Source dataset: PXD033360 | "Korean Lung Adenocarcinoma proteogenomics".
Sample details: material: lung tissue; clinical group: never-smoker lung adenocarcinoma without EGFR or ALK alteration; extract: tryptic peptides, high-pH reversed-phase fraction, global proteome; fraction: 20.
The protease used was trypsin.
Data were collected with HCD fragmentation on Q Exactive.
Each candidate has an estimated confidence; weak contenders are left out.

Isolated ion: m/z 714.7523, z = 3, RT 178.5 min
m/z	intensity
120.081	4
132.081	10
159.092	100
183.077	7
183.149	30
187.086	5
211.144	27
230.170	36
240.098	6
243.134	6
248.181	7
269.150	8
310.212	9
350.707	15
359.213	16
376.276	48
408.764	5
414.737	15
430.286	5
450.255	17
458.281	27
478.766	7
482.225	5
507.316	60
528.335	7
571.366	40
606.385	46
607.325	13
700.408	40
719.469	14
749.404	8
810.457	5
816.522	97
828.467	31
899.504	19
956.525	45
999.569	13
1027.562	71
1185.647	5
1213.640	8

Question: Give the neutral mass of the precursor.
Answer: 2141.235 Da, which is the difference m/z − 1.00728 multiplied by 3.

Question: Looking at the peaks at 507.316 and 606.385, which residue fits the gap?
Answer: The difference is 99.069, which corresponds to valine (V), residue mass 99.068.

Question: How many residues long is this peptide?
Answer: Peptide length = 15 residues.

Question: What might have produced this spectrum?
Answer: [+229.1629]-EVLEQAGAWIPLVMK[+229.1629] 99%

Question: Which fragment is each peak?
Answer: y1 = 376.276, y2 = 507.316, y3 = 606.385, y4 = 719.469, y5 = 816.522, y5^2+ = 408.764, b1 = 359.213, b2 = 458.281, b3 = 571.366, b4 = 700.408, b5 = 828.467, b6 = 899.504, b7 = 956.525, b8 = 1027.562, b9 = 1213.640, b5-18 = 810.457, a2 = 430.286, a8 = 999.569, a9 = 1185.647, IP-28 internal = 183.149, IP internal = 211.144, LE internal = 243.134, PLV internal = 310.212, imm. W = 159.092, tag ion = 230.170

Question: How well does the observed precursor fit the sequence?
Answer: Theoretical m/z 714.7514; mass error +1.2 ppm.

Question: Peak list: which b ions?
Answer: b1, b2, b3, b4, b5, b6, b7, b8 and b9.